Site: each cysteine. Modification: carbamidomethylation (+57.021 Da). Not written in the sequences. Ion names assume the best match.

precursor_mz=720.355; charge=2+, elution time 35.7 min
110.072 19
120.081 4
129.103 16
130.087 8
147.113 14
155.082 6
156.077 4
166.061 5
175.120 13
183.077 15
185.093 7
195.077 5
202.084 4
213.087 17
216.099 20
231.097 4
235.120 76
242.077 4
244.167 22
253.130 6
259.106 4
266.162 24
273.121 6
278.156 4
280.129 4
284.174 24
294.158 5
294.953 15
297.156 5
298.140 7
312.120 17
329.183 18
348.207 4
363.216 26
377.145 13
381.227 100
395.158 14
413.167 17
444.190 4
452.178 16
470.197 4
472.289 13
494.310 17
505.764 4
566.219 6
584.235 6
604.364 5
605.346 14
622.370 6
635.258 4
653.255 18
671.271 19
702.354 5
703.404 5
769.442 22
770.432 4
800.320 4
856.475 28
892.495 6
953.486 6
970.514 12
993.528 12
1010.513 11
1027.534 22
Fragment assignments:
147.113 → y1
284.174 → y2
381.227 → y3
494.310 → y4
622.370 → y5
769.442 → y6
856.475 → y7
970.514 → y8
1027.534 → y9
183.077 → b2
312.120 → b3
413.167 → b4
470.197 → b5
584.235 → b6
671.271 → b7
129.103 → y1-H2O
130.087 → y1-NH3
266.162 → y2-H2O
363.216 → y3-H2O
605.346 → y5-NH3
953.486 → y8-NH3
1010.513 → y9-NH3
505.764 → y9-NH3 2+
395.158 → b4-H2O
452.178 → b5-H2O
566.219 → b6-H2O
653.255 → b7-H2O
800.320 → b8-H2O
155.082 → a2
202.084 → int NS
213.087 → int ET-H2O
231.097 → int ET
235.120 → int PH
259.106 → int GNS
273.121 → int TGN
348.207 → int LPH
110.072 → immonium H
120.081 → immonium F
Peptide: [Gln->pyro-Glu]-QAETGNSFQLPHK
Est. probability: 99%
Modifications: cyclisation to pyroglutamate on the N-terminus
Molecular formula: C63H94N18O21
Monoisotopic mass: 1438.6841 Da
Protein: Insulin-like peptide INSL5 (INSL5, Q9Y5Q6)
Location: 58-70
Order not shown by the fragments: Q1-A2

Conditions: Source species: Homo sapiens. Frag. method: HCD.